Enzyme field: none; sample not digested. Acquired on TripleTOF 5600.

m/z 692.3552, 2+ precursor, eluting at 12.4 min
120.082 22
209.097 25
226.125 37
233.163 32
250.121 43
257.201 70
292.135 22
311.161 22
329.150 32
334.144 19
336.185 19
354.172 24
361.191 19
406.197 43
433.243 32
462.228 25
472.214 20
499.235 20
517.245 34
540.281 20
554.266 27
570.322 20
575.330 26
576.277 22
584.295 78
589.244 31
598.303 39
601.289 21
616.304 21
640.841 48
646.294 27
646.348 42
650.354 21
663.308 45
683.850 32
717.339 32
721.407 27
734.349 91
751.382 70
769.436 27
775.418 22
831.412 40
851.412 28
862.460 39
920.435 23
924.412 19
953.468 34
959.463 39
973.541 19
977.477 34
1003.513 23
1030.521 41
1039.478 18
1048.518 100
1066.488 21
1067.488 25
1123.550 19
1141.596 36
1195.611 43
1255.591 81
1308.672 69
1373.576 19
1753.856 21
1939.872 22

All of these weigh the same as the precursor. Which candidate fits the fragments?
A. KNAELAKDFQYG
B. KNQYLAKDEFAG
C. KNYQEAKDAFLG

Candidate C, KNYQEAKDAFLG. b and y ions matched: 3 for A, 3 for B and 15 for C.

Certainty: 99%
Identified fragments: b9 (1048.518) | b6 (734.349) | y11 (1255.591) | b11 (1308.672) | b5 (663.308) | b3 (406.197) | b10 (1195.611) | b11-17^2 (646.348) | b9-18 (1030.521) | b7 (862.460) | b8-18 (959.463) | b10^2 (598.303) | b2-17 (226.125) | y10 (1141.596) | b8 (977.477) | b4-17 (517.245) | b6-17 (717.339) | int. QEA (329.150) | p-17^2 (683.850) | y7 (721.407) | b5-17 (646.294) | int. YQ (292.135) | F immonium (120.082) | y6 (650.354) | y10-18 (1123.550) | y7^2 (361.191) | y3 (336.185) | int. DAF (334.144)